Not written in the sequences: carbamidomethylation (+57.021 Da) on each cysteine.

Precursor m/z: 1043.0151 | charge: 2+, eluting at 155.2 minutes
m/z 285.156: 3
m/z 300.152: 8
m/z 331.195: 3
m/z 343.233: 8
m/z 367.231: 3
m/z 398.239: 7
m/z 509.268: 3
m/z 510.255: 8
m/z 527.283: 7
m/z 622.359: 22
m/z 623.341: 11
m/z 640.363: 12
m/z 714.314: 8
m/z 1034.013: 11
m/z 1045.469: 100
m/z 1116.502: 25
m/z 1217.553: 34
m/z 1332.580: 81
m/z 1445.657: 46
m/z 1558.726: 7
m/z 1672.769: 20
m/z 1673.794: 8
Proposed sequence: ELGINLIDTAPAYGHSEER
Confidence: 99%
Runners-up: nothing close
Modified residues: none; Elemental formula: C90H141N25O32; Monoisotopic mass: 2084.0174 Da; Share of listed intensity explained: 95%; Bonds covered: 9 of 18; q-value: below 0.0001; Protein match: D-arabinose 1-dehydrogenase (PP_4932, Q88D95); Position in protein: 59-77; Order not shown by the fragments: E1-G3, P11-Y13, G14-R19
Peak labels: 285.156 -> int GIN; 300.152 -> b3; 398.239 -> int LGIN; 509.268 -> b5-H2O; 510.255 -> b5-NH3; 527.283 -> b5; 622.359 -> b6-H2O; 623.341 -> b6-NH3; 640.363 -> b6; 714.314 -> y6; 1034.013 -> p-H2O(2+); 1045.469 -> y9; 1116.502 -> y10; 1217.553 -> y11; 1332.580 -> y12; 1445.657 -> y13; 1558.726 -> y14; 1672.769 -> y15

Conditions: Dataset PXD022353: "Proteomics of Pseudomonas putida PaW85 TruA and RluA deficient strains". Source species: Pseudomonas putida KT2440. The protease here was trypsin. Instrument: LTQ Orbitrap XL.